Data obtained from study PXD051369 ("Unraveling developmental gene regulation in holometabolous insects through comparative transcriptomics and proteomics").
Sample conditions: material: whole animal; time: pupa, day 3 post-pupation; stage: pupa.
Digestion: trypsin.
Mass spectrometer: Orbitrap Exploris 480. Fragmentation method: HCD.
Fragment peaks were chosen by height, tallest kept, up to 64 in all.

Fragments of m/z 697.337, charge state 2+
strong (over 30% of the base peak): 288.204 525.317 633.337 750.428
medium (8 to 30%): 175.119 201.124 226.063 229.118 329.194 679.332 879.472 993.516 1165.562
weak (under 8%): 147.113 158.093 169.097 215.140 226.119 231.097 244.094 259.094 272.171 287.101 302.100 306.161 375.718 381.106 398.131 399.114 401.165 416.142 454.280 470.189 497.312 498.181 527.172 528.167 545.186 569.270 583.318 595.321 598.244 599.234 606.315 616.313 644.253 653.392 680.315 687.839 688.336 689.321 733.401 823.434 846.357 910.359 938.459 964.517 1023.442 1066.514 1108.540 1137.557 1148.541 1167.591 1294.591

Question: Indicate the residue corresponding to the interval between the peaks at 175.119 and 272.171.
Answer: Delta = 97.052; match: proline (P) (residue mass 97.053).

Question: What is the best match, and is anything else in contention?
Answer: VEGDNEPQPVGPR
Confidence: 99%

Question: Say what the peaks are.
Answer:
| m/z | ion |
|---|---|
| 158.093 | y1-17 |
| 175.119 | y1 |
| 201.124 | a2 |
| 226.119 | internal PQ |
| 229.118 | b2 |
| 244.094 | internal NE |
| 272.171 | y2 |
| 287.101 | internal GDN |
| 302.100 | internal EGD |
| 329.194 | y3 |
| 375.718 | y7^2 |
| 401.165 | b4 |
| 416.142 | internal EGDN |
| 498.181 | b5-17 |
| 525.317 | y5 |
| 644.253 | b6 |
| 688.336 | parent-18^2 |
| 733.401 | y7-17 |
| 750.428 | y7 |
| 879.472 | y8 |
| 993.516 | y9 |
| 1108.540 | y10 |
| 1148.541 | y11-17 |
| 1165.562 | y11 |
Another precursor seems to contribute: EEAQDEVEKYR (2+, m/z 698.32): b2 259.094, y4 595.321, y6 823.434, y7 938.459, y8 1066.514, y9 1137.557